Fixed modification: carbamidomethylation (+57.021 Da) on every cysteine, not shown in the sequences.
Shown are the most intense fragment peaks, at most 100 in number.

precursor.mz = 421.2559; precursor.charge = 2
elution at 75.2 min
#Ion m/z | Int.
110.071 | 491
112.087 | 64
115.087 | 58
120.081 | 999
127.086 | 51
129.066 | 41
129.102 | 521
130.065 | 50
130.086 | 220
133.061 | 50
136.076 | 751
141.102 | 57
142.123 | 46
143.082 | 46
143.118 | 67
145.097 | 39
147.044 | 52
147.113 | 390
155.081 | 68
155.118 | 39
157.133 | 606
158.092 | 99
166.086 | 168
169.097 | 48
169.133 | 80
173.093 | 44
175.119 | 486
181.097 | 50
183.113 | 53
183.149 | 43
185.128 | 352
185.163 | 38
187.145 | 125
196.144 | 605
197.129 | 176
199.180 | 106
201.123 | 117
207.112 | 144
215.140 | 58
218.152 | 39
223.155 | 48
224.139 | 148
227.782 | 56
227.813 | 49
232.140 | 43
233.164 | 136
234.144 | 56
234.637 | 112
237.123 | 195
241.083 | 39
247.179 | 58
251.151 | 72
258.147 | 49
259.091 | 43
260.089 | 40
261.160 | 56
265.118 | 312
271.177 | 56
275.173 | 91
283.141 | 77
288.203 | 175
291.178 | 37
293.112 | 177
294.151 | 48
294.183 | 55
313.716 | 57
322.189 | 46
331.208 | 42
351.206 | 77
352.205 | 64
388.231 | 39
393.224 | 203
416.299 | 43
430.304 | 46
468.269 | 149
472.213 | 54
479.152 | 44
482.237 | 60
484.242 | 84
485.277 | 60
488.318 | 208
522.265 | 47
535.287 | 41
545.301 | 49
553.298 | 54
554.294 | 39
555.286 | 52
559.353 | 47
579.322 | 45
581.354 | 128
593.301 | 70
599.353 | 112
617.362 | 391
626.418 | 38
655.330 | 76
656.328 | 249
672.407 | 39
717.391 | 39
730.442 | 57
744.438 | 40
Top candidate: FLIHVGR [strong, 95%]
Modifications: none
Chemical formula: C40H64N12O8
Monoisotopic mass: 840.4970 Da
Intensity explained: 22%
Protein's organism: Mus musculus
Residues the ladder does not order: F1-L2
Fragment annotation: 110.071 -> immonium H, 112.087 -> immonium R-NH3, 120.081 -> immonium F, 158.092 -> y1-NH3, 175.119 -> y1, 232.140 -> y2, 233.164 -> a2, 234.637 -> y4++, 261.160 -> b2, 291.178 -> y5++, 331.208 -> y3, 468.269 -> y4, 581.354 -> y5

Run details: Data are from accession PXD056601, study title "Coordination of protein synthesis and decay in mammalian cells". This one is from Mus musculus. The protease used was trypsin. How were the spectra acquired? On Orbitrap Exploris 480, using HCD.